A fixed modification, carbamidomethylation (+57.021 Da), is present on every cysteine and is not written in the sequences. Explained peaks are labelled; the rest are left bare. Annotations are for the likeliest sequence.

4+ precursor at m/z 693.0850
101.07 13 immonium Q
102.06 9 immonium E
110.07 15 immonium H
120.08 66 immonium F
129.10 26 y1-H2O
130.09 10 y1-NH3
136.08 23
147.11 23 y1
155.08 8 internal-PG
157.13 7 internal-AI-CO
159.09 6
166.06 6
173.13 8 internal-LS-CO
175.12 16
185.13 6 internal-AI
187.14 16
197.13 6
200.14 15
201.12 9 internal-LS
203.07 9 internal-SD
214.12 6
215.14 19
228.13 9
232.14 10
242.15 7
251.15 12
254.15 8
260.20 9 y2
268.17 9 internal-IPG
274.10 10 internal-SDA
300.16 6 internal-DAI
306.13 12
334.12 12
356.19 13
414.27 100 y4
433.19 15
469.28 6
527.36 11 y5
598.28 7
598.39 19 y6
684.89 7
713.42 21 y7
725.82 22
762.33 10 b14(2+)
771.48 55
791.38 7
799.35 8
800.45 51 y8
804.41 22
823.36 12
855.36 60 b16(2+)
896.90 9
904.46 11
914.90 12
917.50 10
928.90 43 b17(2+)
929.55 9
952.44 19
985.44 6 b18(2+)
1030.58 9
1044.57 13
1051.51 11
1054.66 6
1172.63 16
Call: GSDPSTHQRPPSEM(ox)ADFLSDAIPGLK
Match confidence: strong
Elemental formula: C118H185N33O42S
Calculated monoisotopic mass: 2768.3076 Da
Share of listed intensity explained: 54%
Bonds covered: 10 of 25
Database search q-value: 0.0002
Protein: TBC1 domain family member 15 (Tbc1d15, Q9CXF4)
Species: Mus musculus
Stretches of unproven order: G1-M14, A15-D16, P23-G24
Probable second peptide in the scan: LTGADGTPPGFLLK, charge 2, m/z 693.89; its peaks: b2 215.14, y7 771.48, y9 929.55, y10 1044.57, y12 1172.63

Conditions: Organism: Mus musculus. Experimental condition: strain: T. gondii ME49 expressing GFP and luciferase; material: bone marrow-derived dendritic cells; treatment: Toxoplasma gondii infection; time: 2 h post-infection. The enzyme used for digestion was trypsin. Spectra were acquired by HCD fragmentation; the instrument was Q Exactive HF.